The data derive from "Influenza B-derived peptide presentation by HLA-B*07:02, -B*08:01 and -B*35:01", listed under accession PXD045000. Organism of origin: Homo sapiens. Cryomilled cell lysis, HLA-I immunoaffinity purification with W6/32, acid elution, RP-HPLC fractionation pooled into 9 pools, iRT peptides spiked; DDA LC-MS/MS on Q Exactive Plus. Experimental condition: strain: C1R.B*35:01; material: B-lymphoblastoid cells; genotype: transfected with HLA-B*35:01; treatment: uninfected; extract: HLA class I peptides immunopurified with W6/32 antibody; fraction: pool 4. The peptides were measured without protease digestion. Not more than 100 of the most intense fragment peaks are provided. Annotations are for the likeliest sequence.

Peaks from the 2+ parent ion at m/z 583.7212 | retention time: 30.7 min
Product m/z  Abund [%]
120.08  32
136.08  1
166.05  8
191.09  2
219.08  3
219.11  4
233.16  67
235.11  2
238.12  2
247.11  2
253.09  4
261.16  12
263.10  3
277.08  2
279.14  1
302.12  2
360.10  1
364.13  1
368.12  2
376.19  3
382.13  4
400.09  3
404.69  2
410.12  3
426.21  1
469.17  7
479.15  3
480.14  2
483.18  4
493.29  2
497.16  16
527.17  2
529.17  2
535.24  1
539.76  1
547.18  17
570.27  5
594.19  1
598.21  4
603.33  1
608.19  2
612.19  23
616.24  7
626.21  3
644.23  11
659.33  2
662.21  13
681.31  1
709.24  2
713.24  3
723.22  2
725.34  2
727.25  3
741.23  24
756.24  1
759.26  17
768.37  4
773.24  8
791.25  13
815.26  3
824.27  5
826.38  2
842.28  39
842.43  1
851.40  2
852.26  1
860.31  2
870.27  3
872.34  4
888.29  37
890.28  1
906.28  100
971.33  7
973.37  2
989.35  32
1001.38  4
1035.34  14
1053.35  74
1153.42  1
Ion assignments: 166.05 (y1), 233.16 (a2), 235.11 (internal FD-CO), 253.09 (internal DH), 261.16 (b2), 263.10 (internal FD), 277.08 (y2-H2O), 360.10 (internal DED), 364.13 (internal EDH-H2O), 368.12 (internal DHD), 376.19 (b3), 382.13 (internal EDH), 410.12 (y3), 483.18 (y4-CH4SO), 497.16 (internal DEDH), 527.17 (y8++), 529.17 (y4-H2O), 547.18 (y4), 598.21 (y5-CH4SO), 662.21 (y5), 727.25 (y6-CH4SO), 773.24 (y6-H2O), 791.25 (y6), 842.28 (y7-CH4SO), 872.34 (b7), 906.28 (y7), 989.35 (y8-CH4SO), 1001.38 (b8), 1035.34 (y8-H2O), 1053.35 (y8)
Suggested sequence: IFDEDHDEM[+15.9949] - 99%
Modified residues: oxidation on M9; Protein match: GTP cyclohydrolase 1 (GCH1, P30793); Location: 121-129; Protein's organism: Homo sapiens; Observed mass: 1165.428 Da